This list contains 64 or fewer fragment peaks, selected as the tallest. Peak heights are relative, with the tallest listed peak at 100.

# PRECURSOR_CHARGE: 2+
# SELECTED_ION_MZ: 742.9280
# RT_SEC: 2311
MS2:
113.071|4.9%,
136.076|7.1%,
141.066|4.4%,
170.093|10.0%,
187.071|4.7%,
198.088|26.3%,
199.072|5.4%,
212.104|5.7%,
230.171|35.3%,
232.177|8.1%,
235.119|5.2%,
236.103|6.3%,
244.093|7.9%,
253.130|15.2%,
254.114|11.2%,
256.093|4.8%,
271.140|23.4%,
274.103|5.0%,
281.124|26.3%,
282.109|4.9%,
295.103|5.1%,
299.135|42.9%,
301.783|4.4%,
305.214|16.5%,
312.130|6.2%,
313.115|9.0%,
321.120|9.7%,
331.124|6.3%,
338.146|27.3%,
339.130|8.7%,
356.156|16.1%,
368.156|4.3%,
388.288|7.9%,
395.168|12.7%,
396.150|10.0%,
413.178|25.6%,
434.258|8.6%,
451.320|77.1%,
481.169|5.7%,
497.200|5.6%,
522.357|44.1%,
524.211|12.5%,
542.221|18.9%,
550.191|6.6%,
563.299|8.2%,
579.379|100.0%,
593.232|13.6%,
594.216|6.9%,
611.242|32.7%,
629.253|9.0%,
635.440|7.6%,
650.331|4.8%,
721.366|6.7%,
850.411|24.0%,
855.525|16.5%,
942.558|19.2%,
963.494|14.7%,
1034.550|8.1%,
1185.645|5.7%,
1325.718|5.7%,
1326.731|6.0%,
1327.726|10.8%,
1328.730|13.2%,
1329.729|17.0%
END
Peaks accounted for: [(451.320, "y_1+"), (522.357, "y_2+"), (635.440, "y_3+"), (434.258, "b_1+"), (563.299, "b_2+"), (650.331, "b_3+"), (721.366, "b_4+"), (850.411, "b_5+"), (963.494, "b_6+"), (305.214, "tag ion")]
Peptide call: (tmtpro)-EESAEIAK(tmtpro)
ID confidence: 0.99
Modifications: a TMTpro tag on the N-terminus and a TMTpro tag on K8; Chemical formula: C52[13C]14H111N11[15N]4O22; Precursor mass error: +2.4 ppm; Share of listed intensity explained: 22%; Bonds covered: 7 of 7; Precursor neutral mass: 1483.841 Da; Order not shown by the fragments: none

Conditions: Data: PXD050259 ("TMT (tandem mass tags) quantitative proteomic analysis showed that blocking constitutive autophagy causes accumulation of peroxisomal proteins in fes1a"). The sample under study is from Arabidopsis thaliana. The study asks how autophagy contributes to acquired thermotolerance in Arabidopsis lacking the HSP70 co-chaperone FES1a. atg7 and atg7 fes1a seedlings were heat-acclimated, exposed to lethal heat stress and allowed to recover for 24 h, with unstressed seedlings as controls, in three biological replicates. Proteomes were compared by TMT quantitative proteomics. Sample conditions: material: seedlings; medium: MS solid medium. Peptides were generated by digestion with trypsin. Instrument: Q Exactive HF (fragmentation by HCD).